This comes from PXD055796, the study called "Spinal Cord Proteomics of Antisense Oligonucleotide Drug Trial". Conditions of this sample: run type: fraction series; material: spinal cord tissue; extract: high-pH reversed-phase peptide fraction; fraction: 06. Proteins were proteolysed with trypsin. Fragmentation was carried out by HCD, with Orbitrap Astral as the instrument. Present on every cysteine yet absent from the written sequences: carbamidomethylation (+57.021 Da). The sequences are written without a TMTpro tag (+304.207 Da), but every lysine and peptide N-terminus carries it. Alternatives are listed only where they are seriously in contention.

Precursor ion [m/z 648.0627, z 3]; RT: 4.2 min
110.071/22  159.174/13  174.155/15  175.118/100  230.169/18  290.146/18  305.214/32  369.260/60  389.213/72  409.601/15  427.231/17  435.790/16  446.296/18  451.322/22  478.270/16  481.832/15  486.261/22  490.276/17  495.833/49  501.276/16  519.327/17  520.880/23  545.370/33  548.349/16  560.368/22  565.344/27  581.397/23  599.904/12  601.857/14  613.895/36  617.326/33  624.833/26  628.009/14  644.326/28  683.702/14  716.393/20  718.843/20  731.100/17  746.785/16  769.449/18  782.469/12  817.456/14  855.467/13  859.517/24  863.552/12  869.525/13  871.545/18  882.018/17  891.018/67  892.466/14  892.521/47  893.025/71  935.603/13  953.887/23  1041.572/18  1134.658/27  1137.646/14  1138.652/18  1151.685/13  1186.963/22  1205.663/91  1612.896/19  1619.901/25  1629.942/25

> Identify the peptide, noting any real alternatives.
KPGVVHVIDVDR
Est. probability: 0.99

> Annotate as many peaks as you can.
110.071	imm. H
175.118	y1+
290.146	y2+
305.214	tag ion
369.260	b1++
389.213	y3+
427.231	y7++
446.296	b3++
490.276	int PGVVH
495.833	b4++
545.370	b5++
613.895	b6++
617.326	y5+
716.393	y6+
1205.663	y11+

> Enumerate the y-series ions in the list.
y1, y2, y3, y5, y6, y7 and y11.

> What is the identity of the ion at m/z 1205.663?
What appears at m/z 1205.663 is y11+, namely the last 11 residues (PGVVHVIDVDR), charge 1+.